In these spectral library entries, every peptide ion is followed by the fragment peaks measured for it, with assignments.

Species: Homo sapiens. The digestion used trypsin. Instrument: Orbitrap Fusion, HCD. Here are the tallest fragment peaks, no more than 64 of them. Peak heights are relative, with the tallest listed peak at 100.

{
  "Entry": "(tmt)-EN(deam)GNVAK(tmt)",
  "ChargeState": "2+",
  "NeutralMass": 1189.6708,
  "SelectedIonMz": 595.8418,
  "peakList": [[152.482,2],[156.122,2],[159.132,2],[173.150,6],[175.155,7],[186.152,5],[188.159,8],[226.277,13],[229.165,2],[230.170,100,"tag ion"],[235.492,2],[248.180,7],[315.258,6],[331.218,4,"a(1)"],[343.252,7],[345.196,6],[359.211,8,"b(1)"],[376.275,27,"y(1)"],[447.314,14,"y(2)"],[471.314,7],[474.238,22,"b(2)"],[504.334,4],[505.319,4],[531.265,3,"b(3)"],[546.378,6,"y(3)"],[561.264,3],[586.840,7,"precursor-18^2+"],[587.330,4,"precursor-17^2+"],[617.308,4,"a(4)"],[626.330,2],[637.824,4],[645.303,14,"b(4)"],[646.294,3],[686.399,5],[690.314,3],[691.313,3],[713.856,4],[716.372,7,"a(5)"],[717.454,12,"y(5)"],[719.415,8],[719.892,3],[733.402,5],[744.371,11,"b(5)"],[777.409,3],[805.424,3],[812.923,4],[813.428,20],[815.423,15,"b(6)"],[816.399,3],[830.454,3],[832.481,10,"y(6)"],[833.454,5],[847.477,7],[899.589,3],[960.557,5],[961.526,4],[1014.563,3],[1015.543,4],[1016.550,6],[1018.533,5],[1031.609,6],[1032.578,24],[1033.564,39],[1036.564,15]]
}
Confidence in the match: 0.99

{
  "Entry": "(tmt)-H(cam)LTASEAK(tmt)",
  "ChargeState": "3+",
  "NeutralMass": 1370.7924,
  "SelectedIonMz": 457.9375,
  "peakList": [[136.075,5],[152.806,2],[158.092,8],[175.119,14],[188.160,3],[197.862,2],[198.631,23],[210.087,2],[212.127,3],[212.628,100,"b(1)^2+"],[226.270,11],[230.170,29,"tag ion"],[246.165,4],[248.180,6],[255.174,2],[269.170,6,"b(2)^2+"],[296.692,6],[297.686,3],[305.696,2],[310.688,18,"b(3)-18^2+"],[317.201,4],[319.695,11,"b(3)^2+"],[332.208,4],[355.210,3,"b(4)^2+"],[358.225,2],[376.275,18,"y(1)"],[389.720,3,"b(5)-18^2+"],[390.227,2],[398.728,4,"b(5)^2+"],[403.299,2],[423.271,3],[424.252,6,"b(1)"],[430.283,4,"y(2)-17"],[431.288,5],[433.749,2],[447.312,22,"y(2)"],[447.386,3],[448.758,5],[450.412,2],[537.333,4,"b(2)"],[558.339,2,"y(3)-18"],[576.352,8,"y(3)"],[594.350,3],[596.350,4],[609.839,3],[651.376,2],[652.374,5],[663.383,11,"y(4)"],[685.359,3],[734.423,5,"y(5)"],[739.389,3],[740.396,4],[755.387,3],[756.394,13],[757.400,20],[760.401,8]]
}
Confidence in the match: 0.90